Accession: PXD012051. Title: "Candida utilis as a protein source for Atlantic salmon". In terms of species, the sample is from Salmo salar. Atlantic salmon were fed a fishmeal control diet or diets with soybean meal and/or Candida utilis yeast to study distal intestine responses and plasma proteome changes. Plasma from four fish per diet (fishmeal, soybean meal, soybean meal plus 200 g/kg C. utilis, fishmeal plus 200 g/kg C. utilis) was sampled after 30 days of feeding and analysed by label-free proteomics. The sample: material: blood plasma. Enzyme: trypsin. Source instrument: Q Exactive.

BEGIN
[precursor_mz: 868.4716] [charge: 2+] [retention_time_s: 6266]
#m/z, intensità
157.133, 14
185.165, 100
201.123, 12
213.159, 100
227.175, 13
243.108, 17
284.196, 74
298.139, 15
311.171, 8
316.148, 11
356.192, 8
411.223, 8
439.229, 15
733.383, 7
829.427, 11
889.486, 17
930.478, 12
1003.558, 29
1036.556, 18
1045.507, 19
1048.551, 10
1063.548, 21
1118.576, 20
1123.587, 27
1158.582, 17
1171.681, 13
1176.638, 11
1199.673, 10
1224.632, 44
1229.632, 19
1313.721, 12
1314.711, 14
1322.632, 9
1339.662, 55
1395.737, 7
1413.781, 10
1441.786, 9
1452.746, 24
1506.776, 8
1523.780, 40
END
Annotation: [(733.383, "y6"), (889.486, "y7 +R"), (1036.556, "y8 +F"), (1123.587, "y9 +S"), (1224.632, "y10 +T"), (1339.662, "y11 +D"), (1452.746, "y12 +L"), (1523.780, "y13 +A"), (213.159, "b2 +VI"), (284.196, "b3 +A"), (1003.558, "b9"), (1199.673, "b11 +PV"), (1313.721, "b12 +N"), (1441.786, "b13 +Q"), (1322.632, "y11-NH3"), (185.165, "a2"), (1171.681, "a11"), (1413.781, "a13"), (243.108, "int. NQ"), (311.171, "int. PVN"), (356.192, "int. NQL"), (439.229, "int. PVNQ")]
Leading candidate: VIALDTSFRPVNQLY, probability 0.99
PTMs: none | Monoisotopic mass: 1734.9305 Da | Error: -1.0 ppm | Cleavages seen: 11 of 14 | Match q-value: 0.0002 | Protein's organism: Salmo salar | Observed mass: 1734.929 Da | Cleavage: one end was not made by the enzyme